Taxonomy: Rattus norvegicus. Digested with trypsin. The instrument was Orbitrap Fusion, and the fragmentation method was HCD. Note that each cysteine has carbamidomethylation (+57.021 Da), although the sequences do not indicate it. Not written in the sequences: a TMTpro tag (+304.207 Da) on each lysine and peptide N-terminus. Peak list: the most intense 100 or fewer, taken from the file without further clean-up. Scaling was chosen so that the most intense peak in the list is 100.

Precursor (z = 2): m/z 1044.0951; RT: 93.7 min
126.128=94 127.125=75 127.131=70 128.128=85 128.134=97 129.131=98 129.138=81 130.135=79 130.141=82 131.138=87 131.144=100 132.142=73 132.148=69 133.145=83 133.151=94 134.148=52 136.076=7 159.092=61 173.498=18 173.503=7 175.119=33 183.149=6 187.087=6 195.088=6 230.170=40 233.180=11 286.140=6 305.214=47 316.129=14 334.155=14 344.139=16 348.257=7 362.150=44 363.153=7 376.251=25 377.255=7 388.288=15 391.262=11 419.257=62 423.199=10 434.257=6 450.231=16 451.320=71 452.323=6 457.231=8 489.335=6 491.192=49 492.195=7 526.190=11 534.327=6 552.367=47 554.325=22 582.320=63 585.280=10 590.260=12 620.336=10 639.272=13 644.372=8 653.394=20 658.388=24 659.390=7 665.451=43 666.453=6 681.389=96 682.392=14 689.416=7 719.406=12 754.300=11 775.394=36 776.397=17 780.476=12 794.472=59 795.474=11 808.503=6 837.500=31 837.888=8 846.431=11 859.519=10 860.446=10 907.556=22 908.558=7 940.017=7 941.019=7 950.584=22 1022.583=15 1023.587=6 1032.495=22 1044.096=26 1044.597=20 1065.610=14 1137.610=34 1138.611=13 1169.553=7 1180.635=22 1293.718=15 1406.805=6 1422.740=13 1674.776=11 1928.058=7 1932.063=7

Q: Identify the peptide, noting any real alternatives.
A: NYVLIDDIGDITK, secure, 99%

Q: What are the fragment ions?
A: 126.128 is reporter ion; 127.125 is reporter ion; 127.131 is reporter ion; 128.128 is reporter ion; 128.134 is reporter ion; 129.131 is reporter ion; 129.138 is reporter ion; 130.135 is reporter ion; 130.141 is reporter ion; 131.138 is reporter ion; 131.144 is reporter ion; 132.142 is reporter ion; 132.148 is reporter ion; 133.145 is reporter ion; 133.151 is reporter ion; 134.148 is reporter ion; 136.076 is immonium Y; 286.140 is internal DIG; 305.214 is tag ion; 391.262 is a1+; 419.257 is b1+; 451.320 is y1+; 452.323 is y1+ iso1; 457.231 is internal LIDD; 552.367 is y2+; 554.325 is a2+; 582.320 is b2+; 653.394 is a3+; 665.451 is y3+; 666.453 is y3+ iso1; 681.389 is b3+; 682.392 is b3+ iso1; 780.476 is y4+; 794.472 is b4+; 795.474 is b4+ iso1; 837.500 is y5+; 907.556 is b5+; 908.558 is b5+ iso1; 950.584 is y6+; 1022.583 is b6+; 1023.587 is b6+ iso1; 1044.096 is p++; 1044.597 is p++ iso1; 1065.610 is y7+; 1137.610 is b7+; 1138.611 is b7+ iso1; 1180.635 is y8+; 1293.718 is y9+; 1406.805 is y10+; 1422.740 is b10+

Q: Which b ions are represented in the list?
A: b1, b2, b3, b4, b5, b6, b7 and b10.

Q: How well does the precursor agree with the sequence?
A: Calculated m/z: 1044.0976; error: -2.4 ppm.

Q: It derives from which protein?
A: Protein piccolo (Pclo, Q9JKS6), residues 3991 to 4003.